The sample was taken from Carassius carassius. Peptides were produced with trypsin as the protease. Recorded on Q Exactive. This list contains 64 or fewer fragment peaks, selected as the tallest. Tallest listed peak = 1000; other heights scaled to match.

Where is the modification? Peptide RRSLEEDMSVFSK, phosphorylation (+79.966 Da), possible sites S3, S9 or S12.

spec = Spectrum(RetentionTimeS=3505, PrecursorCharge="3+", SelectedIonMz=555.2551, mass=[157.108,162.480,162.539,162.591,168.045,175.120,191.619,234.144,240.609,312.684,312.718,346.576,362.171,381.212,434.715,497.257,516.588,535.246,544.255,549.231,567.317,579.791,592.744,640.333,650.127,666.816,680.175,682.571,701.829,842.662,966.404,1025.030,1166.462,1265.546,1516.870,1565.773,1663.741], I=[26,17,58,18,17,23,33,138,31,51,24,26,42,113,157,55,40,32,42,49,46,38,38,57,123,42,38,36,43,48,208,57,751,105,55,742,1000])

The site is S3, that is, RRS[Phospho]LEEDMSVFSK. What is seen for b8^2+ at 549.231, y5 at 567.317 and b7 at 966.404 fits S3 and does not fit S9. The ions y2 at 234.144, y3 at 381.212 and b7 at 966.404 fit S3 and not S12.

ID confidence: very strong, 99%
Identified fragments:
m/z 234.144: y2
m/z 381.212: y3
m/z 567.317: y5
m/z 157.108: b2^2+
m/z 240.609: b3^2+
m/z 966.404: b7
m/z 549.231: b8^2+
m/z 592.744: b9^2+
m/z 191.619: b3-H3PO4^2+
m/z 312.684: b5-H3PO4^2+
m/z 434.715: b7-H3PO4^2+
m/z 1166.462: b9-H2O
m/z 1265.546: b10-H2O
m/z 666.816: b11-H3PO4^2+